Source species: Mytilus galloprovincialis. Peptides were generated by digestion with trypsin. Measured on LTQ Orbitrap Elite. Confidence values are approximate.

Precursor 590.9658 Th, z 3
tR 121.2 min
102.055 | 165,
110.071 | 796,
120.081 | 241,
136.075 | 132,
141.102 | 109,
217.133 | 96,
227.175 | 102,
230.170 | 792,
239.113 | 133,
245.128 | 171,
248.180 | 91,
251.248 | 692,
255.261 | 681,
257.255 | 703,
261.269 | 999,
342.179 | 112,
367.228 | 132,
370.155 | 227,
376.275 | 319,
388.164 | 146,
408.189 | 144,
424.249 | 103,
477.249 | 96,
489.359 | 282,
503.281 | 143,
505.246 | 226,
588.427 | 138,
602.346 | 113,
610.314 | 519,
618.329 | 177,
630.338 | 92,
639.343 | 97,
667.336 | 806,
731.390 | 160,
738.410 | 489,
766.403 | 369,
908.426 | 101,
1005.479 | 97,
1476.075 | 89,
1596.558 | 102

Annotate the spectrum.
388.164 y3 +HTM; 908.426 y7; 1005.479 y8 +P; 367.228 b1 +[+229.1629]-H; 424.249 b2 +G; 610.314 b4 +AD; 667.336 b5 +G; 766.403 b6 +V; 370.155 y3-H2O; 639.343 a5; 738.410 a6; 342.179 int PPF; 408.189 int PFY; 505.246 int PPFY; 618.329 int PPFYI; 110.071 imm. H; 120.081 imm. F; 136.075 imm. Y; 230.170 intact tag

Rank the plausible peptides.
1) [+229.1629]-HGADGVPPFYIHTM | 0.99

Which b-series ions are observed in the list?
b1, b2, b4, b5 and b6.

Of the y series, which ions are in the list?
y3, y7 and y8.